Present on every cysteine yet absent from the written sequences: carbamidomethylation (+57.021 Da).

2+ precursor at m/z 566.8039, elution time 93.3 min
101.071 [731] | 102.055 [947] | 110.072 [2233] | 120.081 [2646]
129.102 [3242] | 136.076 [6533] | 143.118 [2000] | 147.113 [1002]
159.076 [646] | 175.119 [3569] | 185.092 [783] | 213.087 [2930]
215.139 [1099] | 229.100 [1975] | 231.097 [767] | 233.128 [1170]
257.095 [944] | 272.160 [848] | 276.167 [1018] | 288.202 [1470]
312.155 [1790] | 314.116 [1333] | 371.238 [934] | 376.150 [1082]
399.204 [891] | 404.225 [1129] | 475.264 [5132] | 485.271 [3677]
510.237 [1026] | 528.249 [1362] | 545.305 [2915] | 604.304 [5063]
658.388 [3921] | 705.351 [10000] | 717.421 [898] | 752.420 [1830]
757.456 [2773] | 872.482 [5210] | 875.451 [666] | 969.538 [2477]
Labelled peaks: 175.119 -> y1+, 288.202 -> y2+, 545.305 -> y4+, 658.388 -> y5+, 757.456 -> y6+, 872.482 -> y7+, 969.538 -> y8+, 485.271 -> y8++, 376.150 -> b3+, 233.128 -> a2+, 312.155 -> PDV internal, 101.071 -> Q immonium, 102.055 -> E immonium, 136.076 -> Y immonium
Sequence: YPDVIQELR
Chance of being right: 99%
PTMs: none
Chemical formula: C51H81N13O16
Precursor error: +0.7 ppm
Bond coverage: 7 of 8
From protein: Metal transporter CNNM4 (Cnnm4, Q69ZF7)
Location: 578-586
Taxon: Mus musculus
Order taken from the database: Q6-E7

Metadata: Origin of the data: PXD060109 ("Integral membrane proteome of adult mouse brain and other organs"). Sampled organism(s): Mus musculus. Recorded for this sample: genotype: wild type; material: intestine; extract: integral membrane fraction (carbonate-extracted); time: adult. Proteins were digested with trypsin.